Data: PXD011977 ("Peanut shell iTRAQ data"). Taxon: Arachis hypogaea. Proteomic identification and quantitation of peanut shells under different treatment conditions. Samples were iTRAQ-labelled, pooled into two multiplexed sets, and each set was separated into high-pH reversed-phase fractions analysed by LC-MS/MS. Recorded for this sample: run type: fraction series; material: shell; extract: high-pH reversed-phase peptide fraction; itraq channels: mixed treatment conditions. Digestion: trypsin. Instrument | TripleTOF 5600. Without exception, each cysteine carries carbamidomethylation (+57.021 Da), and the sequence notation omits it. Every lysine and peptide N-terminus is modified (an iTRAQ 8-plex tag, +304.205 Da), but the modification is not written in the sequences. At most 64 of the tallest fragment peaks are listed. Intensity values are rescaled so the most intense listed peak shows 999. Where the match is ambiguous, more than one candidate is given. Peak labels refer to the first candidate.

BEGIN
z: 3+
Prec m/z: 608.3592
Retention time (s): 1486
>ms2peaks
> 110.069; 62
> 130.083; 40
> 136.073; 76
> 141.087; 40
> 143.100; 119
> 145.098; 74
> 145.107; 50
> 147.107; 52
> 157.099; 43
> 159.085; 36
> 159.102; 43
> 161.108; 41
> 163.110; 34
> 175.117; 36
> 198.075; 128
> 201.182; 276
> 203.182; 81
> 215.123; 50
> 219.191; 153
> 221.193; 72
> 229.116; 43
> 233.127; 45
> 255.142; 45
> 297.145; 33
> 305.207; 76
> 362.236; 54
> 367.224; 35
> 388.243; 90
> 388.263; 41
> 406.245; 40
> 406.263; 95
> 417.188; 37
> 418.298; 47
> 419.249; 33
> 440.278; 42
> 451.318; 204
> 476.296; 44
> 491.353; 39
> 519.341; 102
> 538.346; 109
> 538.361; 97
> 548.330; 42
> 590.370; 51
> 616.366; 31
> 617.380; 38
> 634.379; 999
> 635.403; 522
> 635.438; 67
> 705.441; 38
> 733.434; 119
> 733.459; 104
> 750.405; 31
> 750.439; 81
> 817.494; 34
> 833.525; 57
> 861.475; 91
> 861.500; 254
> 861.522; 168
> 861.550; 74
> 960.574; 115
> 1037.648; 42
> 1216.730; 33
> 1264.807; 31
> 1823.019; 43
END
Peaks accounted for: 451.318 [y1 +K] | 538.346 [y2 +S] | 635.403 [y3 +P] | 750.439 [y4 +D] | 406.263 [b1 +T] | 519.341 [b2 +L] | 634.379 [b3 +D] | 733.434 [b4 +V] | 861.500 [b5 +Q] | 960.574 [b6 +V] | 616.366 [b3-H2O] | 491.353 [a2] | 705.441 [a4] | 229.116 [int(LD)]
Possible sequences:
1. TLDVQVLDPSK, confident, 99%
Mass error: -5.7 ppm; Matched intensity: 46%; Bonds covered: 10 of 10; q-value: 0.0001; Protein match: Synaptotagmin (Ahy_A03g016421, A0A445E374); Protein's organism: Arachis hypogaea; Order taken from the database: none